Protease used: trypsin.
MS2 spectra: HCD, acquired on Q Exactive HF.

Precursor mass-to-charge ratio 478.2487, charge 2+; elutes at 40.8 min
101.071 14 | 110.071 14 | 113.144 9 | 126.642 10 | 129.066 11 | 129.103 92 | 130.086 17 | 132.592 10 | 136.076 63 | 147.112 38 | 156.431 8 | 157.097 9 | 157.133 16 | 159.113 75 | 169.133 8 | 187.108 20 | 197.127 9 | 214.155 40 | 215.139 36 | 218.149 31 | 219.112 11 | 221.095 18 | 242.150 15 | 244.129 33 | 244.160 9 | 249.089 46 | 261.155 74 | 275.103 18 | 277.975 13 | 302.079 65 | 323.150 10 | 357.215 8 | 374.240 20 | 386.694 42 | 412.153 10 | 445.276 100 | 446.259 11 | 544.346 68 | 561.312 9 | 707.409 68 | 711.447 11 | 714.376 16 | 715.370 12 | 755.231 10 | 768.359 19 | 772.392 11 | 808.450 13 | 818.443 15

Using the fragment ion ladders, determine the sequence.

Given a precursor m/z of 478.2487 and a charge of 2+, the neutral mass equals 954.483 Da.

The y series goes from the C-terminus, and its starting value is water plus a proton (19.018):
y1 147.112: +128.094 = K
y2 261.155: +114.043 = N
y3 374.240: +113.085 = L/I
y4 445.276: +71.036 = A
y5 544.346: +99.070 = V
y6 707.409: +163.063 = Y
y7 808.450: +101.041 = T
What remains between the final y ion and the whole peptide (MH+)? 147.04 = M(+15.99)

In the b series, reading runs from the N-terminus and begins at a proton (1.007):
b2 249.089: +248.082 = perhaps M(+15.99) + T (order unknown)
b3 412.153: +163.064 = Y

The matched peptide reads M[+15.9949]TYVAINK and has a calculated mass of 954.484 Da. These steps cannot tell L from I.

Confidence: 99%
Assignments:
129.10	y1-H2O+
130.09	y1-NH3+
136.08	Y immonium
147.11	y1+
221.10	a2+
244.13	y2-NH3+
249.09	b2+
261.16	y2+
357.22	y3-NH3+
374.24	y3+
412.15	b3+
445.28	y4+
544.35	y5+
707.41	y6+
808.45	y7+